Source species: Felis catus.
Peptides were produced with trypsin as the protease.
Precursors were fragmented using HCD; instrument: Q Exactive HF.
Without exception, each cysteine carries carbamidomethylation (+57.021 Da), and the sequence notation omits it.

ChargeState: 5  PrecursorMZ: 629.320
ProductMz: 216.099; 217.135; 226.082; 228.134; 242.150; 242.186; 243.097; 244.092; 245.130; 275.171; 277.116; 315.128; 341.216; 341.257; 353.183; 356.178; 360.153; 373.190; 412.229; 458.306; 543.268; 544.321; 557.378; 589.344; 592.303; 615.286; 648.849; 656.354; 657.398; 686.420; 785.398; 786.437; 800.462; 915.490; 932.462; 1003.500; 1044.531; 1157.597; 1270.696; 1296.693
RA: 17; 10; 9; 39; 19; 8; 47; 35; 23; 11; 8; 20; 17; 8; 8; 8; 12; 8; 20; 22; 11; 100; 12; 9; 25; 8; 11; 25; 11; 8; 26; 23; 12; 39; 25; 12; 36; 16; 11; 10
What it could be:
* IKVDEFVTHNLPFDQINEAFELMHAGK: fairly high
Formula: C143H216N36O42S
Calculated mass: 3141.5594 Da
Intensity explained: 30%
Protein: S-(hydroxymethyl)glutathione dehydrogenase (ADH5, A0ABI7ZZ88)
Residues: 340-366
Organism: Felis catus
Order not shown by the fragments: I1-K2, D4-N10, P12-E18, A25-K27
Fragment annotation:
| m/z | ion |
|---|---|
| 785.398 | y7 |
| 932.462 | y8 |
| 656.354 | y6 |
| 592.303 | b10 2+ |
| 412.229 | y4 |
| 315.128 | int. NEA |
| 1003.500 | y9 |
| 360.153 | int. PFD |
| 543.268 | y5 |
| 648.849 | b11 2+ |
| 275.171 | y3 |
| 1296.693 | b11 |
| 242.186 | b2 |
| 615.286 | y11-NH3 2+ |
| 341.257 | b3 |